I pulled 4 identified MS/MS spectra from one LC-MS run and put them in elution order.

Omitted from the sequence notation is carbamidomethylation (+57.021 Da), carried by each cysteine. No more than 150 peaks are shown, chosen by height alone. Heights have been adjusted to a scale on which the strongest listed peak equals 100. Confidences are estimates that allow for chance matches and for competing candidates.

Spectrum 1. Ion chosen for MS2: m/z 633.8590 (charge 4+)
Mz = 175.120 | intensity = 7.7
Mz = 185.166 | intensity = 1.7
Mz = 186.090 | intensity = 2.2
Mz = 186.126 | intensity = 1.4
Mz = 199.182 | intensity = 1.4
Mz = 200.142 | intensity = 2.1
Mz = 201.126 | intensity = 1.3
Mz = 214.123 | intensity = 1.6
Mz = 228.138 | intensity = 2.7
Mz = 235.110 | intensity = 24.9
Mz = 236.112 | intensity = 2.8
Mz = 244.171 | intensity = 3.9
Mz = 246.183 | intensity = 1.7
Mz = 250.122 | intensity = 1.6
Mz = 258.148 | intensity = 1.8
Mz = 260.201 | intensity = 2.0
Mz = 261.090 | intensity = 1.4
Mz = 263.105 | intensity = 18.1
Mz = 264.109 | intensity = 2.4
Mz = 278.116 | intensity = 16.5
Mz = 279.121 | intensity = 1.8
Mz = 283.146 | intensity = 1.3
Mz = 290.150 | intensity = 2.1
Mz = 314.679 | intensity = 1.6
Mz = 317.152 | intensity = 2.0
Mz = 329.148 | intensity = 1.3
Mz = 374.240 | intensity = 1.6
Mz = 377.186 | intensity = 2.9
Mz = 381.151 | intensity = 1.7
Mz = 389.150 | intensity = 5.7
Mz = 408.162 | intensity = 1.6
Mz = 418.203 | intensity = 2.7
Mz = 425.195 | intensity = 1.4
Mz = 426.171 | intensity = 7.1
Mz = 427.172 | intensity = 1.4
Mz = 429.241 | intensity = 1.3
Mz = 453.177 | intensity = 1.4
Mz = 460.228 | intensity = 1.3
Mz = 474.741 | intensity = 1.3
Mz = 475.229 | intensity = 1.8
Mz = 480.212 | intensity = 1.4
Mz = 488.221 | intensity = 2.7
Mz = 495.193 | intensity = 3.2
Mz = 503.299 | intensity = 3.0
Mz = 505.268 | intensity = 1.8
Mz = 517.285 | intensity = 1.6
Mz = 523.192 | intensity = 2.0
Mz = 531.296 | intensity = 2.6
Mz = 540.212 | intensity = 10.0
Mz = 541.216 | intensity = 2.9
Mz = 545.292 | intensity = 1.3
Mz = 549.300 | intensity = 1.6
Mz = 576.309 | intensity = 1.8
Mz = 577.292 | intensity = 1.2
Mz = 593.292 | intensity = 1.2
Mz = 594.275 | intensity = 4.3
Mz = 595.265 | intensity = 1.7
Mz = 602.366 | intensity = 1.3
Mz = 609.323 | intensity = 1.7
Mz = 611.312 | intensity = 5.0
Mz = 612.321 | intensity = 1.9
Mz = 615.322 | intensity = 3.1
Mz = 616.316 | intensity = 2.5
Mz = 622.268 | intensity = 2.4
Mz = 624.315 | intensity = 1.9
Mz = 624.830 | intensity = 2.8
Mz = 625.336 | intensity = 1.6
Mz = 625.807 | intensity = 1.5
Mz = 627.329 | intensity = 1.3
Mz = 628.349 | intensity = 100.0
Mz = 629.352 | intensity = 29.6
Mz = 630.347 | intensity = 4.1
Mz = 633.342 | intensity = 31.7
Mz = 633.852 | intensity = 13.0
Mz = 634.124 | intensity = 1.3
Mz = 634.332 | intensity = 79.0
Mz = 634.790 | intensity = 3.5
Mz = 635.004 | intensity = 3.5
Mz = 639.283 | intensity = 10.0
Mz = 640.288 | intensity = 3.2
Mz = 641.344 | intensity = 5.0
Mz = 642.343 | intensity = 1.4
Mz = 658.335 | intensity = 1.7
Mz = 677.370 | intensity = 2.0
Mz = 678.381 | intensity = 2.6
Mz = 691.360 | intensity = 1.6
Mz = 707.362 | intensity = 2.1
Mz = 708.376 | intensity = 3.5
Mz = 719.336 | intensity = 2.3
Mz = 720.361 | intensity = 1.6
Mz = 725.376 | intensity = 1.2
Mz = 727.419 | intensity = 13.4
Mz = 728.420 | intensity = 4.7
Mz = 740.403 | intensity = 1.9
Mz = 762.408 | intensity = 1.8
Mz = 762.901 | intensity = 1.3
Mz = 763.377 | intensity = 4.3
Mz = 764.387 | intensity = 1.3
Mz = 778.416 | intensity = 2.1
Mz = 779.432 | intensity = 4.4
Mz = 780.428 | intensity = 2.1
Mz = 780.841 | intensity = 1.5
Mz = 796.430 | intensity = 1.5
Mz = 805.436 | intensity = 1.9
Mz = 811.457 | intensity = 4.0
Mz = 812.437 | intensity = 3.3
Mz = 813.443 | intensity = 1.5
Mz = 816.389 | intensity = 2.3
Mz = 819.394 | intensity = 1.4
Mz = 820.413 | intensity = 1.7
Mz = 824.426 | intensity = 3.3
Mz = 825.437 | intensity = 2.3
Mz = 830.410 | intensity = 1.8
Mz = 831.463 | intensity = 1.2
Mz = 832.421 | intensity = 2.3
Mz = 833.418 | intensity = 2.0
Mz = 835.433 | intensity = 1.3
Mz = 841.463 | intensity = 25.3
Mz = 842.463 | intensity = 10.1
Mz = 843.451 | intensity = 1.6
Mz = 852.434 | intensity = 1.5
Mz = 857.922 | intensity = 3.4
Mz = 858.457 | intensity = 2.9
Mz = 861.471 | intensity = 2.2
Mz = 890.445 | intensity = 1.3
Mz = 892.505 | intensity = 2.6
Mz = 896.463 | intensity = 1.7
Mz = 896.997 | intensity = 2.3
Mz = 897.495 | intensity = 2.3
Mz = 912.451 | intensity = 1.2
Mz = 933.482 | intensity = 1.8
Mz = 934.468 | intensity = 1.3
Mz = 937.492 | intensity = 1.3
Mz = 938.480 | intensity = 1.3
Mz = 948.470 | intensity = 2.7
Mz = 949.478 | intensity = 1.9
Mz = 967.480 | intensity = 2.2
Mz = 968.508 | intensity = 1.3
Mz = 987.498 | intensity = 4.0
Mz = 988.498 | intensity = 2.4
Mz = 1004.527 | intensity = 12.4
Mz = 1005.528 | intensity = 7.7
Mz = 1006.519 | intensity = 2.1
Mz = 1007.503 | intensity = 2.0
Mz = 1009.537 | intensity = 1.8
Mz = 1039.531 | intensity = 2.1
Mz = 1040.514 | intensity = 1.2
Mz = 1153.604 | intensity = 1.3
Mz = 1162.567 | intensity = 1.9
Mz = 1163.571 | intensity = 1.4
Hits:
1. RLNQEVALNLKEDHEVEVGVLK, highly likely, 90%
Fragment matches: prec++++ at 633.85; b_5 at 641.34; b_16+++ at 630.35; b_7 at 811.46; y_16++ isotope at 897.50; y_16++ at 897.00; y_15++ at 861.47; y_2 at 260.20; b_6 at 740.40; b_5-NH3 at 624.32; b_17++ at 1009.54; b_13++ at 762.41; y_12++ at 691.36; y_14-NH3++ at 796.43; b_5 isotope at 642.34; y_11++ at 627.33; b_19+++ at 725.38

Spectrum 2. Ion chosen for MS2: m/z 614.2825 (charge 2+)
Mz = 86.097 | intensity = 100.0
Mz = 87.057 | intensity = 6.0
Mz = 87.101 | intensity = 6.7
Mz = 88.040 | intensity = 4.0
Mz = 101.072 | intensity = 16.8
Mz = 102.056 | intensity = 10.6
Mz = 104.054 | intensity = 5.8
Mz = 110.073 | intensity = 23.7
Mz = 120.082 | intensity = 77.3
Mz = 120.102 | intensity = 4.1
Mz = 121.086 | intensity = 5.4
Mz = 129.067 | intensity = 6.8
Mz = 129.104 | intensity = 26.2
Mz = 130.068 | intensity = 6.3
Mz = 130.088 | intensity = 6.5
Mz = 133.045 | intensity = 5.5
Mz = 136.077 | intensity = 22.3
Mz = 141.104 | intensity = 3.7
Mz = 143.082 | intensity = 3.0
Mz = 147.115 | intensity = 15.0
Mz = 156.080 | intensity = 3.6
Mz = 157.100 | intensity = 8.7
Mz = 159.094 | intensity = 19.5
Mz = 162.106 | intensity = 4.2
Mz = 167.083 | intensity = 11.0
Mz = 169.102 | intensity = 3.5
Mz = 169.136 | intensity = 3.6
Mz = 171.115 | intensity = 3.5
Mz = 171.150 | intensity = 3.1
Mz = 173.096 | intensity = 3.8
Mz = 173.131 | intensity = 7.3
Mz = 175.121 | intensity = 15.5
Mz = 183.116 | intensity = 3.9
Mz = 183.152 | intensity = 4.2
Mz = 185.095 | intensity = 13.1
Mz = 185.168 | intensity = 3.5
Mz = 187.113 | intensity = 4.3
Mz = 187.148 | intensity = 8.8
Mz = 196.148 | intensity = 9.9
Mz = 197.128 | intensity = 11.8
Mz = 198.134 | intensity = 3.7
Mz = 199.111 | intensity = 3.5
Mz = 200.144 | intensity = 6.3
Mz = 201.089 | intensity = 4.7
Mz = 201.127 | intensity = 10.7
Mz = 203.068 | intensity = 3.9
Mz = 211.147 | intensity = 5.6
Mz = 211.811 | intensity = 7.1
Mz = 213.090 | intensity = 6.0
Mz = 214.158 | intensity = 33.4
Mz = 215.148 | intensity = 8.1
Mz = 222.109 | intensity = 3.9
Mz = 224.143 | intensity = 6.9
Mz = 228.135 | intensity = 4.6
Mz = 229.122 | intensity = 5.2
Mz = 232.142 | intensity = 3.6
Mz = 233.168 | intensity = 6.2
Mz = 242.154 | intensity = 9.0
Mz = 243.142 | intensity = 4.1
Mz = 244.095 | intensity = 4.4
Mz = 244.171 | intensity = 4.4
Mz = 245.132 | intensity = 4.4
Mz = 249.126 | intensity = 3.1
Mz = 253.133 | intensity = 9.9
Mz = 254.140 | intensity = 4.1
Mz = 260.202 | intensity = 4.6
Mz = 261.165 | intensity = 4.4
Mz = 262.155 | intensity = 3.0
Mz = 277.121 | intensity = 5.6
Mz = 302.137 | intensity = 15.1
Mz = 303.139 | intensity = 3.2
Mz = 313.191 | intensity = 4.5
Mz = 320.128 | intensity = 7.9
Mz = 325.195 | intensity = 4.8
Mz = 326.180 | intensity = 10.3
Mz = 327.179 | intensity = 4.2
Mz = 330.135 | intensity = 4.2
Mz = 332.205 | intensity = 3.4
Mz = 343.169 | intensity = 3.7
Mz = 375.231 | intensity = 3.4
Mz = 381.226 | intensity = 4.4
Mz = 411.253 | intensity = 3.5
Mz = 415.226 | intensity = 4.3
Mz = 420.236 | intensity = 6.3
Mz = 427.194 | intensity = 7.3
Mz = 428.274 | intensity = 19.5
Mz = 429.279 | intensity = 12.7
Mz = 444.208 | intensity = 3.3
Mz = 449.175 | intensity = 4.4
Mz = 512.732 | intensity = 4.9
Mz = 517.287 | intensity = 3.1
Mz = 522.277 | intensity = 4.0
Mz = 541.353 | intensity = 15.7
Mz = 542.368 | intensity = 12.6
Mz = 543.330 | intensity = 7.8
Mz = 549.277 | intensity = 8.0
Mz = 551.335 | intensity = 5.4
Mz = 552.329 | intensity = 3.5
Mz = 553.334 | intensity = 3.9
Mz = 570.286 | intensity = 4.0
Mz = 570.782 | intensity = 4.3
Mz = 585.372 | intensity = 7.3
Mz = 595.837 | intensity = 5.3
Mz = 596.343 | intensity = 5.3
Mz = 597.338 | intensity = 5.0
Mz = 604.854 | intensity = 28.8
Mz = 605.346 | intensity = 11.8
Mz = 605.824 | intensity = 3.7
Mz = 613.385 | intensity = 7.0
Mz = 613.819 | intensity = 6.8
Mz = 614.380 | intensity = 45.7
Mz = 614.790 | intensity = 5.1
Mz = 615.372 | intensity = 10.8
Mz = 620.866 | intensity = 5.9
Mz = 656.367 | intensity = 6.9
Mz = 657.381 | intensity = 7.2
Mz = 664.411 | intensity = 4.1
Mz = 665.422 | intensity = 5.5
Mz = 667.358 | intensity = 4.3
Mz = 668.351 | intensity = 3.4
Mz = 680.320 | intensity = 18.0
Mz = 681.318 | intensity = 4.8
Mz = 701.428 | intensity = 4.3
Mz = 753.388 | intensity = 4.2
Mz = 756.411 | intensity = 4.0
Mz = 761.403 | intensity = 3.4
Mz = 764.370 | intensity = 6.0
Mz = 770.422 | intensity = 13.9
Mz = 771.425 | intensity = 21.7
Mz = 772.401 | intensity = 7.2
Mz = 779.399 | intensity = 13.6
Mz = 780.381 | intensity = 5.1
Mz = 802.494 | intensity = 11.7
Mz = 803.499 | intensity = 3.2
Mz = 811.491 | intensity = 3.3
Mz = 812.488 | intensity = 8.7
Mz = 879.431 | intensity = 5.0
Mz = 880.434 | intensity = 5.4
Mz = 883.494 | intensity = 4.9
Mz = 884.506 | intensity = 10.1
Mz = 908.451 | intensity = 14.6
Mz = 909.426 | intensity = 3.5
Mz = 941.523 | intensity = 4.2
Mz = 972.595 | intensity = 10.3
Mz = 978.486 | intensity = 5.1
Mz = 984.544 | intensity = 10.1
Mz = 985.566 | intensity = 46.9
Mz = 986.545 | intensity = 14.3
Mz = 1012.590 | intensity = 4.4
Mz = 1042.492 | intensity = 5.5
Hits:
1. DGFEVMECIK, almost certain, 99%
Fragment matches: immonium L/I at 86.10; immonium F at 120.08; y_1-H2O at 129.10; y_5 at 680.32; y_1 at 147.12; y_6 at 779.40; immonium E at 102.06; y_4 at 549.28; b_3 at 320.13; immonium L/I isotope at 87.10; y_1-NH3 at 130.09; y_3 at 420.24; immonium M at 104.05; immonium C(cam) at 133.05; immonium F isotope at 121.09; y_5 isotope at 681.32; y_2 at 260.20; b_4 at 449.18; a_1 at 88.04

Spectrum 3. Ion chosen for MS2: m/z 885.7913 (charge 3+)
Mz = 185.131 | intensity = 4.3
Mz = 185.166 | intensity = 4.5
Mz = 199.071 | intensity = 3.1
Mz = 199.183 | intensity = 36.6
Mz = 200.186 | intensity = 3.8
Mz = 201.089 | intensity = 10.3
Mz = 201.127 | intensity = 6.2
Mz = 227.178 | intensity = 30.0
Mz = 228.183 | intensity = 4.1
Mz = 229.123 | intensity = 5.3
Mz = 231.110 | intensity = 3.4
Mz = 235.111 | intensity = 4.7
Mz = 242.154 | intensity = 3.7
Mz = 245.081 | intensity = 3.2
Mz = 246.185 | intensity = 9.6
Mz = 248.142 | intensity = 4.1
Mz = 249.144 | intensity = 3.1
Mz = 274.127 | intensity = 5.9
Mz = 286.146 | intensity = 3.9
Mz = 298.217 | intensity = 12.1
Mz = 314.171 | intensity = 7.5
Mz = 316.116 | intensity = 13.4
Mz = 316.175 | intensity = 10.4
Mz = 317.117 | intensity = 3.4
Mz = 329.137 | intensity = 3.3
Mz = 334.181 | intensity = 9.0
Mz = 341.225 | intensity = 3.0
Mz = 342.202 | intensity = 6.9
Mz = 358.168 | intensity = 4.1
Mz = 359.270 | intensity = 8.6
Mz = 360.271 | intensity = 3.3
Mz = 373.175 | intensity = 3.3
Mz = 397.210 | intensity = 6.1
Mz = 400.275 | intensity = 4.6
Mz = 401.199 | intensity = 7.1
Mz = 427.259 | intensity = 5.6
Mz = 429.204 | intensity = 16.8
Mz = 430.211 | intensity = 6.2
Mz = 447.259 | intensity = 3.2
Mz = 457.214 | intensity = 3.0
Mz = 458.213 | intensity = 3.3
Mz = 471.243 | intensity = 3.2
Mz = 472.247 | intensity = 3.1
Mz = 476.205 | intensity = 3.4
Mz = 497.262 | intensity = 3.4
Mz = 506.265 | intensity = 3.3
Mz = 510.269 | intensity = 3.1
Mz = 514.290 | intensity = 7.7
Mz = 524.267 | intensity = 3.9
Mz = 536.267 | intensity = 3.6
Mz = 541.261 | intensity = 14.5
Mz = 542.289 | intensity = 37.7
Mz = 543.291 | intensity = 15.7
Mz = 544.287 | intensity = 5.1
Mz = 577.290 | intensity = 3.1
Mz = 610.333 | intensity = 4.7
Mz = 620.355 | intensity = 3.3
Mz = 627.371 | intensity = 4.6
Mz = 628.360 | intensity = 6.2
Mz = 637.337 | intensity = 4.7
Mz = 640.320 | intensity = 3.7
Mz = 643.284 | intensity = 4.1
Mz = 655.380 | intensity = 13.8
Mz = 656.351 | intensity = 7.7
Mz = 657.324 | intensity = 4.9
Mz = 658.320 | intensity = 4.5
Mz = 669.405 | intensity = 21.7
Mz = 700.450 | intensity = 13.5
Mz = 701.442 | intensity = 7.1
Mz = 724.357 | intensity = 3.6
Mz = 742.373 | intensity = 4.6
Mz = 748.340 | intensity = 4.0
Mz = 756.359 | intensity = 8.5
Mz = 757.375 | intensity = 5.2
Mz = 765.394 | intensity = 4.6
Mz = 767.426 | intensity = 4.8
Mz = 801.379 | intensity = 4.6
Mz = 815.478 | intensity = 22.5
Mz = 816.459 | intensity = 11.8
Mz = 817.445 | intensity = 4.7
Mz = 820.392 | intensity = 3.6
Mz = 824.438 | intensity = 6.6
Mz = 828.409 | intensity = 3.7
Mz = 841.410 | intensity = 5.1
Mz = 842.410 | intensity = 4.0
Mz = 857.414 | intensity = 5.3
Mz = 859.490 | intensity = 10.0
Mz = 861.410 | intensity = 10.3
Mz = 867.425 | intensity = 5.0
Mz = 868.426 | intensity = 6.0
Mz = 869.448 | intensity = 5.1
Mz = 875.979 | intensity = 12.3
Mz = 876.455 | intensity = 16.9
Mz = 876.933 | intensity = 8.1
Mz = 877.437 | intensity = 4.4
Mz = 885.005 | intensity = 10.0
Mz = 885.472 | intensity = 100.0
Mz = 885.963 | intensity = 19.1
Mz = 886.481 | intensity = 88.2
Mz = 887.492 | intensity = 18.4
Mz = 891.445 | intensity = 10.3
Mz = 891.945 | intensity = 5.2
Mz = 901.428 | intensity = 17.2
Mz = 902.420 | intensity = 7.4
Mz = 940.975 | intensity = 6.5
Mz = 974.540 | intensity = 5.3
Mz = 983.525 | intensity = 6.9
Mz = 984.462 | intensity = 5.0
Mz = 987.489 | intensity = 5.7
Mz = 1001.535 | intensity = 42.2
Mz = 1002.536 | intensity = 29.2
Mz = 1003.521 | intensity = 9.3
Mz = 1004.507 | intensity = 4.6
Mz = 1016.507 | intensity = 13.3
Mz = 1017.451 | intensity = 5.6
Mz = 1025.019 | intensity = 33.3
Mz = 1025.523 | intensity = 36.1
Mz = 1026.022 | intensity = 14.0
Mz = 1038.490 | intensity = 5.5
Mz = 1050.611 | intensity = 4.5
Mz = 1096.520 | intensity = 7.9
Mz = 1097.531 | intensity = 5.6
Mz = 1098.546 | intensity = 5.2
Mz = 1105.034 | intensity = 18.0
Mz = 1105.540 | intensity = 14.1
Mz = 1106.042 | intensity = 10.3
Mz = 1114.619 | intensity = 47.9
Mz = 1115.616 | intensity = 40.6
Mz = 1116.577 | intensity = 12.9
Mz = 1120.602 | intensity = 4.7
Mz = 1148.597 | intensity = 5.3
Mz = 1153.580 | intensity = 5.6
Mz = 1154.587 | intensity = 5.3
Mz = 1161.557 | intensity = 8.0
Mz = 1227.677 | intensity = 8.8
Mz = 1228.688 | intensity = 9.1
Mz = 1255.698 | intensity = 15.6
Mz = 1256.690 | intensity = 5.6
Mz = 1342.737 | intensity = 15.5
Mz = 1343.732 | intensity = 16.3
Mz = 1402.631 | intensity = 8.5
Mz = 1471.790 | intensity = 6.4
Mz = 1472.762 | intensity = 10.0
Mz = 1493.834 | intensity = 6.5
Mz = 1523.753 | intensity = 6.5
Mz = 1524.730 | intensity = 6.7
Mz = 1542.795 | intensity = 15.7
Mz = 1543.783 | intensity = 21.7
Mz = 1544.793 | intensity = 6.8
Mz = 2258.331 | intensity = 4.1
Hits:
1. FSVICPAVLQQLNFHPCEDRPK, highly likely, 90%
Fragment matches: y_17++ isotope at 1025.52; y_17++ at 1025.02; y_18++ at 1105.03; y_7 at 901.43; y_18++ isotope at 1105.54; y_17++ 2nd isotope at 1026.02; y_17-NH3++ at 1016.51; y_18++ 2nd isotope at 1106.04; y_14++ at 891.45; b_3 at 334.18; y_19++ at 1161.56; y_18-NH3++ at 1096.52; y_15++ at 940.98; y_8 at 1038.49; b_7-H2O at 757.38; y_14++ isotope at 891.95; b_15-NH3++ at 869.45; b_2 at 235.11; y_3 at 400.28; b_4 at 447.26
Probably co-isolated: AELLMSLHDLDVGEICTVDPCHK, charge 3, m/z 884.77; its peaks: b_2 at 201.09; b_3 at 314.17; b_4 at 427.26; y_4 at 541.26; b_14 at 1523.75

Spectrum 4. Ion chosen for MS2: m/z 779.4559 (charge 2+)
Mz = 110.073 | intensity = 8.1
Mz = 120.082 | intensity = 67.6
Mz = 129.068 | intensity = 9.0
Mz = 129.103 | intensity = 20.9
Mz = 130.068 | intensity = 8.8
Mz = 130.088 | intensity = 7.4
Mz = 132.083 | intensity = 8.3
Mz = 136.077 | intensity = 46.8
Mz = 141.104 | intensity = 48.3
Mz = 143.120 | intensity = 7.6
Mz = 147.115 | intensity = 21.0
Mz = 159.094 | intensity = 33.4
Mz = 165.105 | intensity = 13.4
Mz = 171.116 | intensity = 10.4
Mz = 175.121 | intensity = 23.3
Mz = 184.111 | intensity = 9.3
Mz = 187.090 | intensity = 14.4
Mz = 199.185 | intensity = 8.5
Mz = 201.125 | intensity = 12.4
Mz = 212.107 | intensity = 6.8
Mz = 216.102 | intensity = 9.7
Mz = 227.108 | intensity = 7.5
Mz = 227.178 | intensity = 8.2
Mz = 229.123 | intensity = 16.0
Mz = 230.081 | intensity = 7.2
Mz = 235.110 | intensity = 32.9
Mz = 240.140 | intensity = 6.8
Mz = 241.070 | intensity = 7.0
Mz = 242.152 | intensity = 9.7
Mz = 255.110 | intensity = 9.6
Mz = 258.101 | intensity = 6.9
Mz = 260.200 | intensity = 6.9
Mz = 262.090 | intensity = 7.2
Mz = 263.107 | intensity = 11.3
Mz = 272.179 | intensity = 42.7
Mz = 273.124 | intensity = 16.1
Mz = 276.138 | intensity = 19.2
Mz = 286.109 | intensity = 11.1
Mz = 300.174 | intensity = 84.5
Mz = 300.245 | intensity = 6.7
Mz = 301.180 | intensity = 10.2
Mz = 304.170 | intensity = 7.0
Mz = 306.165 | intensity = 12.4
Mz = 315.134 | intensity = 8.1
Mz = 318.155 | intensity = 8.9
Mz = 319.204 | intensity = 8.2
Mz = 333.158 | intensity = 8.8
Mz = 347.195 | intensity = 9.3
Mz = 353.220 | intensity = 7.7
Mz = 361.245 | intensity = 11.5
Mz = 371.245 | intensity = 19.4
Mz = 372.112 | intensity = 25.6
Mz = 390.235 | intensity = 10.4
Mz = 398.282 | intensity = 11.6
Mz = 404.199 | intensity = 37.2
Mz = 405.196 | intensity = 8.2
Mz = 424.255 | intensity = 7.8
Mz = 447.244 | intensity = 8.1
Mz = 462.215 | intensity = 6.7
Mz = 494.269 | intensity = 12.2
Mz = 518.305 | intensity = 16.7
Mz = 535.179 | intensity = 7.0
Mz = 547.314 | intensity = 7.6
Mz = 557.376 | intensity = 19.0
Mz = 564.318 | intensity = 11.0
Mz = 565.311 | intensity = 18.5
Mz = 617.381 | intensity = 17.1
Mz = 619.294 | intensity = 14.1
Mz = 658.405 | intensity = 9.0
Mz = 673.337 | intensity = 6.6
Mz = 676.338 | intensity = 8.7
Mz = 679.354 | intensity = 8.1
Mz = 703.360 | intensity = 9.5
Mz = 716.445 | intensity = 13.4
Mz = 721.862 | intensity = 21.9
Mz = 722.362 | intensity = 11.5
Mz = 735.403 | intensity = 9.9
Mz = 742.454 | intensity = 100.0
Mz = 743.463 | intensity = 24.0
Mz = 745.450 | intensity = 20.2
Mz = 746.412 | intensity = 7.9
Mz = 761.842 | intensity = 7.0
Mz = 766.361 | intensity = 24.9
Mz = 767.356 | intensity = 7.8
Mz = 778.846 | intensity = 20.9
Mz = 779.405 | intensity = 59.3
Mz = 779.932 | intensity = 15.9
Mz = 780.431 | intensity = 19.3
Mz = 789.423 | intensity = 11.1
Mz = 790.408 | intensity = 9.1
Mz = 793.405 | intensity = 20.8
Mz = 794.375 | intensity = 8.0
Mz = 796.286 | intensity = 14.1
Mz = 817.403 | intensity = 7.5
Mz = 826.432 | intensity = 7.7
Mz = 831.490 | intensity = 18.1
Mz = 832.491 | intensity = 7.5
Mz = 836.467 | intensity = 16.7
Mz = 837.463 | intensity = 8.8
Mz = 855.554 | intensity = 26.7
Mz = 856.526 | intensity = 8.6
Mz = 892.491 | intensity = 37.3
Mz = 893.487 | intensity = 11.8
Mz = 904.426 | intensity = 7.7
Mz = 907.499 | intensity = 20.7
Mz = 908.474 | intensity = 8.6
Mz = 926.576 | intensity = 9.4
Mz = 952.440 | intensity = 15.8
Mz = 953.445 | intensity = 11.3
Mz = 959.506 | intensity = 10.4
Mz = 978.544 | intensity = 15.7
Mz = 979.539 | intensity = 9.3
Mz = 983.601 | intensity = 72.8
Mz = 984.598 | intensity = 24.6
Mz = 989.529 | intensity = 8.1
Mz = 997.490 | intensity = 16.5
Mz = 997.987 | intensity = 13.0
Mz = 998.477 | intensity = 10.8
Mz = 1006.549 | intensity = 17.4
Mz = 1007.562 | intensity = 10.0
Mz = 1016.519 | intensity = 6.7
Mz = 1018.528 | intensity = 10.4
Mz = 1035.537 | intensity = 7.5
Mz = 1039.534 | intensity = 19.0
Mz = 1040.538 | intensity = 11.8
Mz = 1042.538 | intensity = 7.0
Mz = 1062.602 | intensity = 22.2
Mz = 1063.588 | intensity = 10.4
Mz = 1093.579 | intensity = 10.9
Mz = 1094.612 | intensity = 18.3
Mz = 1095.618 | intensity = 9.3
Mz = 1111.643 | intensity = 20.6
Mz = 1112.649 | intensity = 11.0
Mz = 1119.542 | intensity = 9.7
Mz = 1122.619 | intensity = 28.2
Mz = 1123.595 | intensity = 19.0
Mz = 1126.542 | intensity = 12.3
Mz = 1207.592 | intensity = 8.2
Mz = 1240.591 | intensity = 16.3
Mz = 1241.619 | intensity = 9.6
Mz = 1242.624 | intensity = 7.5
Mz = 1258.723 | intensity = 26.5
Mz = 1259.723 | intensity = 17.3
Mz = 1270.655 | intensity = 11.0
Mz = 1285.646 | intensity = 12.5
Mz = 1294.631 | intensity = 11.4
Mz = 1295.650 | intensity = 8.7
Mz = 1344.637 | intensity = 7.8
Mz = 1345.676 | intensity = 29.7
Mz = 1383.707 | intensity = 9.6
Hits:
1. LWFQGAIPAAIATAK, almost certain, 99%
Fragment matches: y_8 at 742.45; b_2 at 300.17; y_11 at 983.60; immonium F at 120.08; a_2 at 272.18; immonium W at 159.09; y_9 at 855.55; y_13 at 1258.72; y_11 isotope at 984.60; y_8 isotope at 743.46; y_1 at 147.12; y_1-H2O at 129.10; y_12 at 1111.64; y_12-NH3 at 1094.61; y_13 isotope at 1259.72; y_2-NH3 at 201.13; y_12 isotope at 1112.65; y_4 at 390.24; b_2 isotope at 301.18; GAI internal at 242.15; b_6 at 703.36; y_10 at 926.58; y_12-NH3 isotope at 1095.62; FQG internal at 333.16; y_3 at 319.20; b_3 at 447.24; AIPA internal at 353.22; y_1-NH3 at 130.09
Probably co-isolated: LDLPNRPETSFLWFTNPCK, charge 3, m/z 779.07; its peaks: b_2 at 229.12; y_3 at 404.20; y_5 at 619.29; y_6 at 766.36; y_7 at 952.44; b_11 at 1270.66

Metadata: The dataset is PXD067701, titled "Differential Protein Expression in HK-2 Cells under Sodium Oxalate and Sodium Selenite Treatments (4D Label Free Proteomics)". Biological source: Homo sapiens. Conditions of this sample: strain: HK-2; material: cells. The sample was digested using trypsin. Instrument used: Q Exactive. Fragmentation used: HCD.